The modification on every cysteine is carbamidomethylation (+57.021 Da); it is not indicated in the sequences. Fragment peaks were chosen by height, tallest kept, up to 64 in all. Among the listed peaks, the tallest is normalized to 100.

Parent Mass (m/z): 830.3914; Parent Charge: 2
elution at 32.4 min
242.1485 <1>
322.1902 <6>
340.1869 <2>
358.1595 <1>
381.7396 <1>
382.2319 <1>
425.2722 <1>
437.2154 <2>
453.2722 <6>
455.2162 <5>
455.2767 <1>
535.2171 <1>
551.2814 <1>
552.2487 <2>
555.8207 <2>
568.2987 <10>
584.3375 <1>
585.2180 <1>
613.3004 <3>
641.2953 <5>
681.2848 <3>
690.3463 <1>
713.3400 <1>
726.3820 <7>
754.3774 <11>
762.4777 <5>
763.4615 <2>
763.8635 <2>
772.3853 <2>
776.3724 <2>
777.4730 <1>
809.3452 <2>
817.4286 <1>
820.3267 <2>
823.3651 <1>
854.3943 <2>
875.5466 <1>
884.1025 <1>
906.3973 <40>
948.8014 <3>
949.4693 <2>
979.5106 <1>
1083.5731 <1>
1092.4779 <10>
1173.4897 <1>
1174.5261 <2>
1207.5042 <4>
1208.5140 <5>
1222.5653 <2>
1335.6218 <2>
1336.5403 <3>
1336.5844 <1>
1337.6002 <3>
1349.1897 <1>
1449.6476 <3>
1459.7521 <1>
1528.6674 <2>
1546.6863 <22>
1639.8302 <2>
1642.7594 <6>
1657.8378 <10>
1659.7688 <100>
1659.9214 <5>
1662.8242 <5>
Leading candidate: LPLEDWPQEDDFR
How sure: 99%
Molecular formula: C75H106N18O25
Theoretical neutral mass: 1658.7577 Da
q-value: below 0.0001
From protein: RNA-binding protein 12B-B (Rbm12b2, Q66JV4)
Organism: Mus musculus
Order not shown by the fragments: P2-L3, E9-D10, F12-R13
Ion assignments:
1659.7688  precursor
906.3973  y7
1546.6863  y12
754.3774  b6
568.2987  b5
1092.4779  y8
726.3820  a6
453.2722  b4
322.1902  y2
455.2162  internal PLED
641.2953  internal PLEDW
1208.5140  y9+i
1207.5042  y9
1336.5403  y10
681.2848  y5
340.1869  internal PLE
1528.6674  y12-18
437.2154  y3
809.3452  y6
585.2180  internal PQEDD
535.2171  y4-17
358.1595  internal LED

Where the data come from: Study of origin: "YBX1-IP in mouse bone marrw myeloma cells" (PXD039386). Species of origin: Mus musculus. Proteins interacting with YBX1 were immunoprecipitated from total lysate of mouse bone marrow myeloma cells using a YBX1 antibody and identified by mass spectrometry. Peptides were generated by digestion with trypsin. Measured on Q Exactive HF (CID).